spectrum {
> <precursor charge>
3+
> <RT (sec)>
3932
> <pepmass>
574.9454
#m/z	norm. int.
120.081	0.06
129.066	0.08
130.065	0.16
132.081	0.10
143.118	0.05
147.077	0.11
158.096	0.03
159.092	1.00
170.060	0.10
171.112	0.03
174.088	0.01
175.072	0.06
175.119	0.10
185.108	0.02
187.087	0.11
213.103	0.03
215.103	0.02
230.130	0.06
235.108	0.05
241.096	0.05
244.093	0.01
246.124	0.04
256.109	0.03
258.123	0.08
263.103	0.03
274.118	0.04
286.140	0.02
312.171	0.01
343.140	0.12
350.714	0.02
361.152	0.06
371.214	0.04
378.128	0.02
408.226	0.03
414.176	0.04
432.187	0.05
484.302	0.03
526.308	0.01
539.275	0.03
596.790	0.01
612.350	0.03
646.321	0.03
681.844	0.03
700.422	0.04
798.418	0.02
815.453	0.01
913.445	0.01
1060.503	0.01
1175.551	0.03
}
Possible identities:
  SSWAVDFDDAGAIGRR (prob. 0.99)
Calculated mass: 1721.8121 Da
Error: +1.3 ppm
Explained intensity: 79%
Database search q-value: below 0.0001
Source protein: Glycine--tRNA ligase (NMQ05_16380, A0ACD4B4R8)
Position in protein: 392-407
Residues whose order the peaks leave open: F7-D8, A10-R15
Peak labels: 175.12 [y1+ +R] | 700.42 [y7+] | 350.71 [y7++] | 815.45 [y8+ +D] | 408.23 [y8++] | 539.28 [y10++ +FD] | 596.79 [y11++ +D] | 646.32 [y12++ +V] | 681.84 [y13++ +A] | 175.07 [b2+ +SS] | 361.15 [b3+ +W] | 432.19 [b4+ +A] | 371.21 [y3-NH3+] | 484.30 [y4-NH3+] | 798.42 [y8-NH3+] | 913.45 [y9-NH3+] | 1175.55 [y11-NH3+] | 343.14 [b3-H2O+] | 414.18 [b4-H2O+] | 147.08 [a2+] | 129.07 [int. AG] | 143.12 [int. AV-CO] | 171.11 [int. AV] | 215.10 [int. VD] | 230.13 [int. WA-CO] | 235.11 [int. DF-CO] | 244.09 [int. DAG] | 246.12 [int. SW-CO] | 256.11 [int. SW-H2O] | 258.12 [int. WA] | 263.10 [int. DF] | 274.12 [int. SW] | 286.14 [int. AVD] | 378.13 [int. DFD] | 120.08 [F immonium] | 159.09 [W immonium]

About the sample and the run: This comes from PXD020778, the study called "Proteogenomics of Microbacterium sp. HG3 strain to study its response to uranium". Sample: Microbacterium sp. Proteins were separated by SDS-PAGE, gel bands were excised and digested with trypsin, and peptides were analysed by nanoLC-MS/MS with a 180-min gradient on a Q Exactive HF. Protease for the digest: trypsin. Which instrument? Q Exactive HF.